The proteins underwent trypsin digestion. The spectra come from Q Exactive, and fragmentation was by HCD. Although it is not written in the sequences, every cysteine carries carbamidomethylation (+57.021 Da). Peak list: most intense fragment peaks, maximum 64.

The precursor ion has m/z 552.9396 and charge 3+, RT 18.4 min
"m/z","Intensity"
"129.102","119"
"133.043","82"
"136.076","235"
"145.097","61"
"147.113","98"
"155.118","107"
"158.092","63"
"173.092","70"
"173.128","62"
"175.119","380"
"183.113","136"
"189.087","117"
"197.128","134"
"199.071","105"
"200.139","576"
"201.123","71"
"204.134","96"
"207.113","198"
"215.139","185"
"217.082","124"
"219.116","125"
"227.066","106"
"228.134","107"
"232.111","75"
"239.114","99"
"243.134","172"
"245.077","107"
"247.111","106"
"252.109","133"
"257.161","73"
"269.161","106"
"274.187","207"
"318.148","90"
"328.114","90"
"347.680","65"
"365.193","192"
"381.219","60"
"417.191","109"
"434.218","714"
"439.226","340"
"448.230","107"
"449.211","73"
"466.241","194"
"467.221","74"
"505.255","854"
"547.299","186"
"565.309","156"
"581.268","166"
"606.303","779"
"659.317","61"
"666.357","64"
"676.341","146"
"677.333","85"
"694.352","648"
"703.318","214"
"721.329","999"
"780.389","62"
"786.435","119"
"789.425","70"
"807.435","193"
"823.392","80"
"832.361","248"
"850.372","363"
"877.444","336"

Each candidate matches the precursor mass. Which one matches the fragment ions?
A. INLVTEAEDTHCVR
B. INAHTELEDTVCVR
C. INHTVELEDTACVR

Candidate C, INHTVELEDTACVR.

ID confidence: 99%
Fragment annotation: y1 (175.12), y2 (274.19), y3 (434.22), y4 (505.26), y5 (606.30), y6 (721.33), y7 (850.37), b2 (228.13), b3 (365.19), b4 (466.24), b5 (565.31), b6 (694.35), b6^2 (347.68), b7 (807.44), y1-NH3 (158.09), y2-NH3 (257.16), y3-NH3 (417.19), y6-H2O (703.32), y7-H2O (832.36), b4-H2O (448.23), b4-NH3 (449.21), b5-H2O (547.30), b6-H2O (676.34), b7-H2O (789.43), a2 (200.14), a6 (666.36), int TA-CO (145.10), int TA (173.09), int TV-CO (173.13), int TV-H2O (183.11), int DT-CO (189.09), int DT-H2O (199.07), int TV (201.12), int EL-CO (215.14), int DT (217.08), int ED-H2O (227.07), int HT (239.11), int EL (243.13), int ED (245.08), int NH (252.11), imm C(cam) (133.04)